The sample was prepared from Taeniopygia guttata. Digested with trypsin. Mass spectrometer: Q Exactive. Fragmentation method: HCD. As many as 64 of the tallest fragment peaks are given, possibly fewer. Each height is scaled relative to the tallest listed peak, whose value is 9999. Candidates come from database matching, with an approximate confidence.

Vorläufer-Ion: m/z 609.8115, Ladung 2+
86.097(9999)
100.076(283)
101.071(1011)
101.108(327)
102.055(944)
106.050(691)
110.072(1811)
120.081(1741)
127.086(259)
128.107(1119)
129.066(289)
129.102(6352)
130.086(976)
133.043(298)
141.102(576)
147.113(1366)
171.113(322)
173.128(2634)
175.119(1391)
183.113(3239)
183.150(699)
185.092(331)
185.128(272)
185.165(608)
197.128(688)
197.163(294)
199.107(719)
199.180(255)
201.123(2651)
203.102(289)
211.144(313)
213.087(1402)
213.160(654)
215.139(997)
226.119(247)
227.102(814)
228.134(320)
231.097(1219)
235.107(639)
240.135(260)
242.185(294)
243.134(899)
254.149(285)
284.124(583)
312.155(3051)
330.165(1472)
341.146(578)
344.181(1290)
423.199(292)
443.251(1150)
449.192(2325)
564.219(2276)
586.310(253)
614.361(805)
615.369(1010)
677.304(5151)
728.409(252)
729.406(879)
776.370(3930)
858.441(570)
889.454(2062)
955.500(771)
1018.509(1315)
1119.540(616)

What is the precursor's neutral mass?
1217.608 Da, calculated as (m/z − 1.00728) × 2.

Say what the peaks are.
y1 +R at 175.119 | y3 +NC(cam) at 449.192 | y4 +D at 564.219 | y5 +L at 677.304 | y6 +V at 776.370 | y7 +L at 889.454 | y9 +TE at 1119.540 | b2 +VT at 201.123 | b3 +E at 330.165 | b4 +L at 443.251 | b2-H2O at 183.113 | b3-H2O at 312.155 | a2 at 173.128 | internal LV-CO at 185.165 | internal TE-CO at 203.102 | internal TE-H2O at 213.087 | internal LV at 213.160 | internal EL-CO at 215.139 | internal TE at 231.097 | internal EL at 243.134 | internal TEL at 344.181 | Imm-L/I at 86.097 | Imm-E at 102.055 | Imm-C(cam) at 133.043

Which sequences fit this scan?
VTELVLDNC(cam)R
Match confidence: almost certain, 99%

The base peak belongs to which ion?
At m/z 86.097 the ion is Imm-L/I, which denotes the immonium ion of leucine or isoleucine.

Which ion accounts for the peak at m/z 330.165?
It is b3 at m/z 330.165: the first 3 residues (VTE), charge 1+.